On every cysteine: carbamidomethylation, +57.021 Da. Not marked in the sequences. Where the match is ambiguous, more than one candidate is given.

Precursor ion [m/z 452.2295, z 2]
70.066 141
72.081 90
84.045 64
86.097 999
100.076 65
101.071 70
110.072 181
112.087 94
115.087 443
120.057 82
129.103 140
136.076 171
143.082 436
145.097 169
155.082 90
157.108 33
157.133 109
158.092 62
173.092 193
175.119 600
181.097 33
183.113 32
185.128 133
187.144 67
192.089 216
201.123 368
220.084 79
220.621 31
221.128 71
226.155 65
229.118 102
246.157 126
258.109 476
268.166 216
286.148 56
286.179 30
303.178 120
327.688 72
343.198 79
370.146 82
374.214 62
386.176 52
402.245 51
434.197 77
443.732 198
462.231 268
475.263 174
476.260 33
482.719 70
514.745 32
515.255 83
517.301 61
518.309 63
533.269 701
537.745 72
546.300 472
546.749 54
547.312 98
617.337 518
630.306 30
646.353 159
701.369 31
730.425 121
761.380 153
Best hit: AADIASAER (0.99)
Chemical formula: C36H62N12O15
Monoisotopic mass: 902.4458 Da
Precursor mass error: -1.5 ppm
Matched intensity: 53%
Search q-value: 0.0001
Source protein: TIR domain-containing protein (FRAAL0107, Q0RUF2)
Observed mass: 902.444 Da
Order taken from the database: S6-E8
Explained peaks:
70.066 141 ?
72.081 90 ?
84.045 64 E-H2O immonium
86.097 999 L/I immonium
100.076 65 ?
101.071 70 ?
110.072 181 ?
112.087 94 R-NH3 immonium
115.087 443 a2
120.057 82 ?
129.103 140 ?
136.076 171 ?
143.082 436 b2
145.097 169 ?
155.082 90 ?
157.108 33 y1-H2O
157.133 109 int. IA-CO
158.092 62 y1-NH3
173.092 193 ?
175.119 600 y1
181.097 33 ?
183.113 32 ?
185.128 133 int. IA
187.144 67 ?
192.089 216 ?
201.123 368 int. DI-CO
220.084 79 ?
220.621 31 ?
221.128 71 ?
226.155 65 ?
229.118 102 int. DI
246.157 126 ?
258.109 476 b3
268.166 216 ?
286.148 56 y2-H2O
286.179 30 ?
303.178 120 ?
327.688 72 ?
343.198 79 int. IASA
370.146 82 ?
374.214 62 ?
386.176 52 ?
402.245 51 ?
434.197 77 ?
443.732 198 ?
462.231 268 y4
475.263 174 ?
476.260 33 ?
482.719 70 ?
514.745 32 ?
515.255 83 y5-H2O
517.301 61 ?
518.309 63 ?
533.269 701 y5
537.745 72 ?
546.300 472 ?
546.749 54 ?
547.312 98 ?
617.337 518 ?
630.306 30 ?
646.353 159 y6
701.369 31 ?
730.425 121 ?
761.380 153 y7
Further peaks fit a co-eluting peptide: ATLAATAQR (2+, m/z 451.76): b2 173.092 | b3 286.179 | y2 303.178 | y3 374.214 | y4 475.263 | y5 546.300 | y6 617.337 | y7 730.425

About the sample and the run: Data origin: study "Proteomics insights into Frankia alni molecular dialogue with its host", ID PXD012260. Material from Frankia alni ACN14a was analysed. Recorded for this sample: strain: ACN14a. The proteins had been digested by trypsin. These spectra were measured on Q Exactive.